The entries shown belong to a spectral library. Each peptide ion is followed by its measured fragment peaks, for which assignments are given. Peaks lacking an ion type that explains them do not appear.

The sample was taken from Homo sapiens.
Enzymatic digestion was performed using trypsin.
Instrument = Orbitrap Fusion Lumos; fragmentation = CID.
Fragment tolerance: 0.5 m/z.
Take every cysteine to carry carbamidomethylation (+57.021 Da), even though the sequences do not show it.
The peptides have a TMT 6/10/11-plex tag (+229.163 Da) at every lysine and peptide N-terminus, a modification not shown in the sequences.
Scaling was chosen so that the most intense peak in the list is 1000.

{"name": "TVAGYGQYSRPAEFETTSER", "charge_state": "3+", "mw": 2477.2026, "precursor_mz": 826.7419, "msms": {"331.12": [138, "b(1)"],"430.27": [145, "b(2)"],"501.33": [134, "b(3)"],"558.36": [177, "b(4)"],"593.28": [401, "y(5)"],"656.99": [541, "b(10) 2+"],"661.98": [78, "y(11) 2+"],"721.47": [206, "b(5)"],"722.31": [104, "y(6)"],"741.10": [133, "b(12) 2+"],"805.63": [697, "b(13) 2+"],"820.80": [208, "parent-H2O 3+"],"869.35": [336, "y(7)"],"870.31": [90, "y(7) M+1"],"879.16": [320, "b(14) 2+"],"906.45": [375, "b(7)"],"943.40": [717, "b(15) 2+"],"961.03": [152, "y(16) 2+"],"989.51": [428, "y(17) 2+"],"994.04": [225, "b(16) 2+"],"1024.78": [710, "y(18) 2+"],"1044.57": [188, "b(17) 2+"],"1069.51": [194, "b(8) or y(9)"],"1074.57": [574, "y(19) 2+"],"1143.67": [321, "b(19)-H2O 2+"],"1152.65": [788, "b(19) 2+"],"1156.60": [103, "b(9)"],"1166.53": [1000, "y(10)"],"1167.54": [186, "y(10) M+1"]}}
Estimated confidence: 99%